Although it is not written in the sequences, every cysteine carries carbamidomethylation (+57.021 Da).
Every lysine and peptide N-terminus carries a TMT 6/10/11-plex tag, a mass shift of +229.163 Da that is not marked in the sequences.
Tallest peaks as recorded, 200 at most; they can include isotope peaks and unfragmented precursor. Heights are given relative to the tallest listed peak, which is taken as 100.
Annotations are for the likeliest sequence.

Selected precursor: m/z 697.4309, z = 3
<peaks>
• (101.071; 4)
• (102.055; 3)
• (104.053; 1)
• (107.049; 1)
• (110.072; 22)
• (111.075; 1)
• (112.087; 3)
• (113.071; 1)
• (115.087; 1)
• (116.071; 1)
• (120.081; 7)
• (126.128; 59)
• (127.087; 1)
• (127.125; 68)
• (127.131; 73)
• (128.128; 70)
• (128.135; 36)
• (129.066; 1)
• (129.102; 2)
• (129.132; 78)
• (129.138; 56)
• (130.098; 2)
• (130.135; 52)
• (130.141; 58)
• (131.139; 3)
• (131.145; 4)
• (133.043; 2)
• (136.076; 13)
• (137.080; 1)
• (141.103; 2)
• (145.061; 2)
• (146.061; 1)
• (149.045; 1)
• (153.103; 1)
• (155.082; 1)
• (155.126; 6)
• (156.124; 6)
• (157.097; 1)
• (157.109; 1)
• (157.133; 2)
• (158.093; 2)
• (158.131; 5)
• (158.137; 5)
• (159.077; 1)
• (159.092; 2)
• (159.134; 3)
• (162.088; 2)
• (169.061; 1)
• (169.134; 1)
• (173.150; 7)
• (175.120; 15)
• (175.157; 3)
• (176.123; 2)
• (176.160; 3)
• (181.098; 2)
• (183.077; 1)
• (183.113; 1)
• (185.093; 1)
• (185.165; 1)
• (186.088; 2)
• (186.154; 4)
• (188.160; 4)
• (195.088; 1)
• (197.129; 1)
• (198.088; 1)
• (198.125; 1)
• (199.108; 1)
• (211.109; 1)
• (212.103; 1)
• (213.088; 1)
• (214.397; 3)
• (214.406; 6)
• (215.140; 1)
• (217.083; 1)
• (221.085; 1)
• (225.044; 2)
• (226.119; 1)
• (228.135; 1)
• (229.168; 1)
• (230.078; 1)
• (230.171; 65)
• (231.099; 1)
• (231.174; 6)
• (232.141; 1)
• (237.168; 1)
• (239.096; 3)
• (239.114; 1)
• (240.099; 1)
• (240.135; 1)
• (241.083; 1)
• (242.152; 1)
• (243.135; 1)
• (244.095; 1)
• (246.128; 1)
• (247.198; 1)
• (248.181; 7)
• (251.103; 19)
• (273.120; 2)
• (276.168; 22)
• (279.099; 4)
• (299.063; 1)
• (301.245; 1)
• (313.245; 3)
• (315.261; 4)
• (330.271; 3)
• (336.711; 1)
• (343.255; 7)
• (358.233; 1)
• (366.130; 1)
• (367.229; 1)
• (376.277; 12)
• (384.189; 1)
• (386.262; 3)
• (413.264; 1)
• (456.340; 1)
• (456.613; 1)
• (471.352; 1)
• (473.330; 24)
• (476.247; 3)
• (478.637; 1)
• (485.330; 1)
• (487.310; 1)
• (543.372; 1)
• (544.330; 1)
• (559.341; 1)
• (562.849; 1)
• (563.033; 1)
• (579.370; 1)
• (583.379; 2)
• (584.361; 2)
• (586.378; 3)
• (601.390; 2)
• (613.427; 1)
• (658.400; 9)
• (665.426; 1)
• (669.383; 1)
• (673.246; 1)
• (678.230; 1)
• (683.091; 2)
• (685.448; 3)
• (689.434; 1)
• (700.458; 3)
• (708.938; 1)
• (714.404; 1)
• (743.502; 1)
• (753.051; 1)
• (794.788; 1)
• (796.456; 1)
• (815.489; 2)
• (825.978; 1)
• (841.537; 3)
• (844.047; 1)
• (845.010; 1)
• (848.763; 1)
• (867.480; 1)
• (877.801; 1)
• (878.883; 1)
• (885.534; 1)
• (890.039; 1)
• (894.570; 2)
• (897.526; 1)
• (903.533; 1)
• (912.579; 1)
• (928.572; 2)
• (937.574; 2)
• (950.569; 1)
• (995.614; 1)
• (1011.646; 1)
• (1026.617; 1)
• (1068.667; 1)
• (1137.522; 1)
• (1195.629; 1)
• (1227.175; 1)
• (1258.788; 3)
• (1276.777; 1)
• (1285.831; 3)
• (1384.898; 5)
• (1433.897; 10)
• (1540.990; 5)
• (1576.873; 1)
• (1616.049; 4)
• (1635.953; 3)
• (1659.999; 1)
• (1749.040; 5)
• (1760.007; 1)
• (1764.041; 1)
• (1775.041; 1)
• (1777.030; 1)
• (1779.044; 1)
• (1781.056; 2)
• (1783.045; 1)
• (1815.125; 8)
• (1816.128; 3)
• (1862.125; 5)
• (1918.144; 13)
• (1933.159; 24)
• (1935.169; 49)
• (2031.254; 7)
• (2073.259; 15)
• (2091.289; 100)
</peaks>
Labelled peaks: 175.120 y1 | 276.168 y2 | 476.247 y4 | 343.255 b1 | 456.340 b2 | 543.372 b3 | 658.400 b4 | 743.502 b7++ | 1815.125 b10 | 157.109 y1-H2O | 158.093 y1-NH3 | 315.261 a1 | 102.055 Imm-E | 112.087 Imm-R-NH3 | 230.171 whole tag | 126.128 reporter ion | 127.125 reporter ion | 127.131 reporter ion | 128.128 reporter ion | 128.135 reporter ion | 129.132 reporter ion | 129.138 reporter ion | 130.135 reporter ion | 130.141 reporter ion | 131.139 reporter ion | 131.145 reporter ion | 176.123 y1 M+1 | 231.174 whole tag M+1 | 1816.128 b10 M+1
Peptide call: LLSDKLKEAETR [very likely, 90%]
Modified residues: only the fixed ones | Error: -0.3 ppm | Source protein: Tropomyosin alpha-4 chain (TPM4, P67936) | Location: 191-202 | Taxon: Homo sapiens | Precursor neutral mass: 2089.271 Da | Order not shown by the fragments: K5-K7, A9-E10

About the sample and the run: Organism: Homo sapiens. Conditions of this sample: strain: iPSC line with NKX2-1 GFP and SFTPC tdTomato reporters; material: iPSC-derived alveolar epithelial type 2 cells; genotype: doxycycline-inducible KRAS G12D in AAVS1; extract: whole proteome; tmt mix: doxycycline vs vehicle. Digest: trypsin. Run on Q Exactive HF-X. The software merged each recognised isotope cluster into one peak at charge 1.